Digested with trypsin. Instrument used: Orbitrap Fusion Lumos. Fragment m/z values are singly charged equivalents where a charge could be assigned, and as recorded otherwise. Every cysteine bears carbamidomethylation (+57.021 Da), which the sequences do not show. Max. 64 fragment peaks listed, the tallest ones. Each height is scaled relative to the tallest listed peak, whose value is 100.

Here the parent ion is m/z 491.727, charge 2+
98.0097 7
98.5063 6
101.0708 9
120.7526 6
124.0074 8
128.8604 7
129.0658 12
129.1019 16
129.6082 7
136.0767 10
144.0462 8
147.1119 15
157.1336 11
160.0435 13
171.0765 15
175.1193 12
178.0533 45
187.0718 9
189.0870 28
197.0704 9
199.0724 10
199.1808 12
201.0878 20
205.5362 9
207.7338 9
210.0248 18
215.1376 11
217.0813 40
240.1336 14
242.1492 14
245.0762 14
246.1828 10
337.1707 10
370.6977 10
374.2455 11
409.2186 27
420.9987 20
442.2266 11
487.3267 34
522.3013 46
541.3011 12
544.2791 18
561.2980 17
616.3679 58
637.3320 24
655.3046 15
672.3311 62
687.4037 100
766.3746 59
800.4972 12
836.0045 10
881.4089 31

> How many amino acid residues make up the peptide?
Residue count: 8.

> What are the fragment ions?
y1	175.1193
a2	189.0870
b2-H2O	199.0724
b2	217.0813
y3	409.2186
y4	522.3013
y5	637.3320
y6	766.3746
y7	881.4089

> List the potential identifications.
* TDEDLSFR	firm, 99%

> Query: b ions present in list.
b2.

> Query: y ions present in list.
y1, y3, y4, y5, y6 and y7.

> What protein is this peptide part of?
Tyrosine-protein kinase Src42A (Src42A, Q9V9J3), residues 78 to 85.

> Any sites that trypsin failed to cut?
Count: 0.